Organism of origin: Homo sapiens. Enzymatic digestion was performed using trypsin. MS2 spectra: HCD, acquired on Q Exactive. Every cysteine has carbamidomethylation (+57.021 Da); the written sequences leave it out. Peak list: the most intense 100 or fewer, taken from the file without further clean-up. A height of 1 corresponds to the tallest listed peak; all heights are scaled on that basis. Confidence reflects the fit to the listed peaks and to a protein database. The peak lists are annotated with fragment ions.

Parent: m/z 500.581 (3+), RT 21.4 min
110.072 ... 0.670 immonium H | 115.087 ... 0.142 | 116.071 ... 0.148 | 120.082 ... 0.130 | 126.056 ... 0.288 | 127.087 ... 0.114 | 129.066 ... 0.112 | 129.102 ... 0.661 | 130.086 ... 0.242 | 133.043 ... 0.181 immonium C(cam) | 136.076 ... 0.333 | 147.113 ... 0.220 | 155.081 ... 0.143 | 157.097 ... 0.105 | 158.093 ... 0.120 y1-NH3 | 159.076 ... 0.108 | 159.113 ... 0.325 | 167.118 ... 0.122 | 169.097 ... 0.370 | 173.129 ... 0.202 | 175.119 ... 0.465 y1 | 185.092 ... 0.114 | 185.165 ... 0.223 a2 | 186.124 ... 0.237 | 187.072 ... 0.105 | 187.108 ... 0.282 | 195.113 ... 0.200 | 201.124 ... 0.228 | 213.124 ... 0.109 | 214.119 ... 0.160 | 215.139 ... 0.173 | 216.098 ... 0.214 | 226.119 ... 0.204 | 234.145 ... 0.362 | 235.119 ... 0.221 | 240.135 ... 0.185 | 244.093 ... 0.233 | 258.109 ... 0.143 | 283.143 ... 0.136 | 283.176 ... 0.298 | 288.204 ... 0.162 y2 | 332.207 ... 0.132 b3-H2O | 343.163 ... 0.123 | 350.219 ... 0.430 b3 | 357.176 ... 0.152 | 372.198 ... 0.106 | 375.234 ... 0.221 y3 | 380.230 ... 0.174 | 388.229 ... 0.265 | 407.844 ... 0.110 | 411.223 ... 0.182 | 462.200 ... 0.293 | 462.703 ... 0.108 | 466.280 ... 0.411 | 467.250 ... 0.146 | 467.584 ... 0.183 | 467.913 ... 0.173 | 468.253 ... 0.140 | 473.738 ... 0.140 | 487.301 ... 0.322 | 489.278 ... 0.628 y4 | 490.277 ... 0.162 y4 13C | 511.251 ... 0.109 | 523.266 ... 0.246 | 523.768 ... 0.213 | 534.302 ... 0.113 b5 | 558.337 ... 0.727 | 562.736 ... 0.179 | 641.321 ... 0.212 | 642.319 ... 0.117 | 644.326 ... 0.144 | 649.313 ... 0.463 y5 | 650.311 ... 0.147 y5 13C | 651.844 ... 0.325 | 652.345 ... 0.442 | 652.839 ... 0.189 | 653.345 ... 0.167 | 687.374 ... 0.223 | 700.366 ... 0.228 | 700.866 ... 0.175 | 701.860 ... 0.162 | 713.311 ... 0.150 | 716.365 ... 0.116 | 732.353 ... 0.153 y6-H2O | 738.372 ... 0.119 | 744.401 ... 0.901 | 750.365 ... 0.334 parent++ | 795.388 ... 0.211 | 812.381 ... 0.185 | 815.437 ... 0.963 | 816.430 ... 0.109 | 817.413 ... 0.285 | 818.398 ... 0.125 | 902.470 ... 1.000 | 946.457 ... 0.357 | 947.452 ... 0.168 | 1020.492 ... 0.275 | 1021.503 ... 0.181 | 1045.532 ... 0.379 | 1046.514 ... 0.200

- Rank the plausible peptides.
  LVHPSSETCNSIR
Match confidence: 99%
Next best: n/a

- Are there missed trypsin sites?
  None.

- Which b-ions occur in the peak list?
  b3 and b5.

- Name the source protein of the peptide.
  Prominin-1 (PROM1, O43490), residues 308 to 320.